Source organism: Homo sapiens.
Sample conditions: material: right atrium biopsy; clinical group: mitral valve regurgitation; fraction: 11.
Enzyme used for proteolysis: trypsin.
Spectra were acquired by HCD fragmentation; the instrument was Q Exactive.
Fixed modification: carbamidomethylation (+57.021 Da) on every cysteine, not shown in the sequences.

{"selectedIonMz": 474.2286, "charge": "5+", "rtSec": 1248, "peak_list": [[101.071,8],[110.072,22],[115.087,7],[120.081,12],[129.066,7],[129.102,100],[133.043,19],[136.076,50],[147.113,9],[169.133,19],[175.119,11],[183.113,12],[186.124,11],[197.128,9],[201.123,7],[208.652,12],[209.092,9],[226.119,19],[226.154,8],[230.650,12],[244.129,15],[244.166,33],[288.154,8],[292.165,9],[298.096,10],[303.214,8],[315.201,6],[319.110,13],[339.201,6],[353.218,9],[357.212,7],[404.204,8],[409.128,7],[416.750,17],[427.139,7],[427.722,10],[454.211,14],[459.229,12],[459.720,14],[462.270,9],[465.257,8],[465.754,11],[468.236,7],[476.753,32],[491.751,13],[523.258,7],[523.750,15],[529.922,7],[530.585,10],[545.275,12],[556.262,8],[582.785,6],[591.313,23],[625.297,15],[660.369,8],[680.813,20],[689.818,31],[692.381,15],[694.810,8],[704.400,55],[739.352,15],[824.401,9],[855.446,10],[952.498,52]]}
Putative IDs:
1. YKPVCNQVECHPYFNQRK (almost certain, 99%)
Theoretical neutral mass: 2366.1048 Da | Share of listed intensity explained: 46% | Bonds covered: 9 of 17 | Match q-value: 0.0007 | Residues whose order the peaks leave open: Y1-K2, P3-Q7, C10-H11, F14-Q16
Fragment matches:
129.102  y(1)-H2O
952.498  y(7)
136.076  imm(Y)
476.753  y(7) 2+
689.818  y(10) 2+
110.072  imm(H)
680.813  y(10)-H2O 2+
133.043  imm(C(cam))
692.381  y(5)
739.352  y(11) 2+
625.297  y(9) 2+
120.081  imm(F)
855.446  y(6)
292.165  b(2)
147.113  y(1)
101.071  imm(Q)
303.214  y(2)
409.128  int(ECH-H2O)
468.236  y(7)-NH3 2+
427.139  int(ECH)
Likely interfering peptide: DKLEFAPK (2+, m/z 474.26): b(2) 244.129, y(2) 244.166, y(3) 315.201, b(3) 357.212, y(4) 462.270, y(5) 591.313, y(6) 704.400